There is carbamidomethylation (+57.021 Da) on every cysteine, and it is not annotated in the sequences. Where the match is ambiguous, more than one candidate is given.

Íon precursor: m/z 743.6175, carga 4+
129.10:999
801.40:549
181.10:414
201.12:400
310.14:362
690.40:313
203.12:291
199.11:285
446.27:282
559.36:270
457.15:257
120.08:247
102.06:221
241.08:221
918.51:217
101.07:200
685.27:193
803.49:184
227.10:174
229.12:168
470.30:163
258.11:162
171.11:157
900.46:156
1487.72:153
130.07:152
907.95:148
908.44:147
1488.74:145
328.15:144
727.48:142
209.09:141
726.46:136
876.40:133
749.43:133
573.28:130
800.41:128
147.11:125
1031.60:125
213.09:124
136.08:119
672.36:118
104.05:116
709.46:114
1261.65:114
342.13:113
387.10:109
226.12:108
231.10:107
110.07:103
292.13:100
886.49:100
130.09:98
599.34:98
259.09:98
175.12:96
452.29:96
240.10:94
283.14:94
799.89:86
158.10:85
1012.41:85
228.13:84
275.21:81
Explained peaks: 101.07: immonium Q, 102.06: immonium E, 104.05: immonium M, 129.10: y1-H2O, 130.09: y1-NH3, 147.11: y1, 201.12: a2, 229.12: b2, 275.21: y2, 310.14: internal-EPT-H2O, 328.15: internal-EPT, 342.13: internal-PED, 446.27: y4, 452.29: b4-H2O, 457.15: internal-PEDD, 470.30: b4, 559.36: y5, 573.28: y15+++, 599.34: b5, 685.27: internal-PEDDLD, 690.40: y6, 799.89: y14-H2O++, 801.40: b7, 803.49: y7, 900.46: b8, 907.95: y16++, 918.51: y8, 1031.60: y9, 1261.65: y11
Interpretation: DLKIESDVQEPTEPEDDLDIMLGNKK
Confidence: 0.99
Next best: n/a
Mods: none
Chemical formula: C126H207N31O49S
Calculated monoisotopic mass: 2970.4380 Da
Precursor error: +1.0 ppm
Share of listed intensity explained: 56%
Backbone bonds with an ion: 16 of 25
Protein: Eukaryotic translation initiation factor 2 subunit 2 (EIF2S2, P20042)
Protein positions: 100-125
Taxon: Homo sapiens

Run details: The sample comes from Homo sapiens. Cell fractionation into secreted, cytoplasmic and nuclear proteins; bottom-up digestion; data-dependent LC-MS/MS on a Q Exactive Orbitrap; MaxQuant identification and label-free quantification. Sample details: strain: primary human umbilical vein endothelial cells (HUVEC); material: cells; extract: nuclear protein fraction; treatment: untreated control; method: Q Exactive, data-dependent label-free. The digest was prepared with trypsin. The fragments were produced by HCD.